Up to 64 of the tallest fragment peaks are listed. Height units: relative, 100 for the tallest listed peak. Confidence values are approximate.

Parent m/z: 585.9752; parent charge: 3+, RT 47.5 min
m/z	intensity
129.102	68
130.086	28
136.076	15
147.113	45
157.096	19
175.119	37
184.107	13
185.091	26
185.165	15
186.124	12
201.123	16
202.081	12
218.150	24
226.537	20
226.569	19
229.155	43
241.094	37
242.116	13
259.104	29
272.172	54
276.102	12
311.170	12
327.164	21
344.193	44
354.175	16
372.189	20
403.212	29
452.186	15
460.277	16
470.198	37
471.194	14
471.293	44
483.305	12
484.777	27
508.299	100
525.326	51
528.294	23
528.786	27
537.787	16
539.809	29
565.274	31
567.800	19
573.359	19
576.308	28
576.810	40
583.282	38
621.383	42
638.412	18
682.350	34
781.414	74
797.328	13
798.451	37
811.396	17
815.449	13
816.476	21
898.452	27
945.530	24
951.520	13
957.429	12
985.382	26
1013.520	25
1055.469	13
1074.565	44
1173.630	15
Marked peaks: 129.102 -> y1-H2O, 130.086 -> y1-NH3, 147.113 -> y1, 184.107 -> a2, 201.123 -> y2-NH3, 218.150 -> y2, 241.094 -> GNS-H2O internal, 259.104 -> GNS internal, 372.189 -> GNSL internal, 452.186 -> b5-H2O, 460.277 -> y4, 470.198 -> b5, 528.786 -> y9-H2O++, 537.787 -> y9++, 565.274 -> b6-H2O, 573.359 -> y5, 583.282 -> b6, 682.350 -> b7, 811.396 -> b8, 816.476 -> y7, 945.530 -> y8, 1055.469 -> b10, 1074.565 -> y9, 1173.630 -> y10
Best hit: QT[Dehydrated]GNSLVEEDKIELAK 0.50; else QTGNS[Dehydrated]LVEEDKIELAK 0.35
Organism: Fervidobacterium pennivorans

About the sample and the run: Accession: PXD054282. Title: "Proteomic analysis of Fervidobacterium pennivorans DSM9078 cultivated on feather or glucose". The sample comes from Fervidobacterium pennivorans DSM 9078. Sample details: strain: DSM 9078; genome: CP003260. Digested with trypsin. Mass spectrometer: Orbitrap Exploris 480.